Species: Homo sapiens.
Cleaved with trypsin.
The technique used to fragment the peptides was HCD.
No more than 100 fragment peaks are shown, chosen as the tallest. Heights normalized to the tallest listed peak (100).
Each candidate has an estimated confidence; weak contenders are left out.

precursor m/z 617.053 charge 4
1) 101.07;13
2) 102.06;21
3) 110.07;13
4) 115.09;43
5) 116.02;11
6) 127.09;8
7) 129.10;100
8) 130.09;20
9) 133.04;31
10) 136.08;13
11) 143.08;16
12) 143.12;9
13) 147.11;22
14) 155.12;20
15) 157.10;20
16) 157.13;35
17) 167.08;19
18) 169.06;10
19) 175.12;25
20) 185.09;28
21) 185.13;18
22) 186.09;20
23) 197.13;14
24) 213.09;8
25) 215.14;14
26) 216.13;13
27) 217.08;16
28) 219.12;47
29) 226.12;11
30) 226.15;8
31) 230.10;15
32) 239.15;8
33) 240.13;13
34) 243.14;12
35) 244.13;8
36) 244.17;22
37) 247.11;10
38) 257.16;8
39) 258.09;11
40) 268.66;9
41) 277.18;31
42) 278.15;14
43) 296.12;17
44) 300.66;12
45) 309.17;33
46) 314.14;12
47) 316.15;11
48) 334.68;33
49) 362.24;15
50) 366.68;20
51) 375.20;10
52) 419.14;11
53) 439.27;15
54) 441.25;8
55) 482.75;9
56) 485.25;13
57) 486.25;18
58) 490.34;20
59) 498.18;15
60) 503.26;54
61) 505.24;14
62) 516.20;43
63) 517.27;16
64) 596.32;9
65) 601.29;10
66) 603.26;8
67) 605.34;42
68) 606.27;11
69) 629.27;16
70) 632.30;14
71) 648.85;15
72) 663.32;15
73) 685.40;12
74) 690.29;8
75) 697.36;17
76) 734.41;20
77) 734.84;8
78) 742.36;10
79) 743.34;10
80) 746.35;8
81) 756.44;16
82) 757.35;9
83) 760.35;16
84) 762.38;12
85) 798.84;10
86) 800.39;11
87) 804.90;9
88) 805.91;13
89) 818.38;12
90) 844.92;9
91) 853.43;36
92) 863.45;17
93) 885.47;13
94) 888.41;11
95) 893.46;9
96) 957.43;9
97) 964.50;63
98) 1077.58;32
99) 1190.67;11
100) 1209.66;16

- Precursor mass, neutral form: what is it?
  Mass (neutral) 2464.183 Da, computed as (m/z − 1.00728) × 4.

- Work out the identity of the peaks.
  147.11: y1
362.24: y3
490.34: y4
734.41: y6
863.45: y7
964.50: y8
482.75: y8++
1077.58: y9
1190.67: y10
804.90: y14++
853.43: y15++
247.11: b2
375.20: b3
503.26: b4
300.66: b5++
760.35: b6
129.10: y1-H2O
130.09: y1-NH3
844.92: y15-NH3++
439.27: b4-CH4SO
485.25: b4-H2O
243.14: b4-H2O++
629.27: b11-H2O++
742.36: b13-H2O++
219.12: a2
296.12: PSE-H2O internal
314.14: PSE internal
316.15: SDI internal
419.14: SESD internal
516.20: PSESD internal
101.07: immonium Q
102.06: immonium E
133.04: immonium C(cam)

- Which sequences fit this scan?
  M(ox)VKQPC(cam)PSESDIITEEDKSKK
Probability correct: 99%

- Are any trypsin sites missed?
  3, on the C-terminal side of K3, K18 and K20.